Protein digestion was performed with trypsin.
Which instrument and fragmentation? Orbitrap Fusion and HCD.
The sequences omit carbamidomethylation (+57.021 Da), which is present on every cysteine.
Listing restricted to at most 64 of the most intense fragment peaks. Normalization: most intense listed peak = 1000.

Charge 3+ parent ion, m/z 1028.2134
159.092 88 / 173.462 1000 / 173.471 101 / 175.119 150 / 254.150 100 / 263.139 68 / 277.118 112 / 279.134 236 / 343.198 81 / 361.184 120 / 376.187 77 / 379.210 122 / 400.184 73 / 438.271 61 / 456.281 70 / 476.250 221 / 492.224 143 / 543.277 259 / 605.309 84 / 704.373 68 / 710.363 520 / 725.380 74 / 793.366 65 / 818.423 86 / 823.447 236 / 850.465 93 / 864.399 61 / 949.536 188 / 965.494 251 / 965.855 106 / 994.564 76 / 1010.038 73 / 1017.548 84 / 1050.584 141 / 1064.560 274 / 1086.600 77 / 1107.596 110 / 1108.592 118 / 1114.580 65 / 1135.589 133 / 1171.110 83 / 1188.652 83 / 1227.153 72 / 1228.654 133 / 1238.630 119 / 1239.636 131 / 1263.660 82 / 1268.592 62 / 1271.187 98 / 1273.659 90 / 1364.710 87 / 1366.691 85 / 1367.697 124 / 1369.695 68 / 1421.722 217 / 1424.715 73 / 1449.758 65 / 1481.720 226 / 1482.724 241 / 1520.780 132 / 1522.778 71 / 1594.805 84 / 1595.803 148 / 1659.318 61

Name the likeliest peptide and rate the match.
KDLGEPPLVTPSSQIVGTQAVFNVLMGER (confident)

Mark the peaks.
| m/z | ion |
|---|---|
| 175.12 | y1 |
| 263.14 | b5-H2O++ |
| 361.18 | y3 |
| 400.18 | internal PSSQ |
| 492.22 | y4 |
| 543.28 | b5 |
| 605.31 | y5 |
| 704.37 | y6 |
| 725.38 | b14++ |
| 818.42 | y7 |
| 850.47 | b8 |
| 949.54 | b9 |
| 965.49 | y8 |
| 1010.04 | b20++ |
| 1050.58 | b10 |
| 1064.56 | y9 |
| 1108.59 | y21-NH3++ |
| 1135.59 | y10 |
| 1263.66 | y11 |
| 1364.71 | y12 |
| 1421.72 | y13 |
| 1449.76 | b14 |
| 1520.78 | y14 |

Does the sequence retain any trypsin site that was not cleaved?
Uncut after K1; total 1.

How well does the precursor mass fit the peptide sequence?
Theory gives m/z 1028.2129; the error is then +0.5 ppm.

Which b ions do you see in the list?
b5, b8, b9, b10, b14 and b20.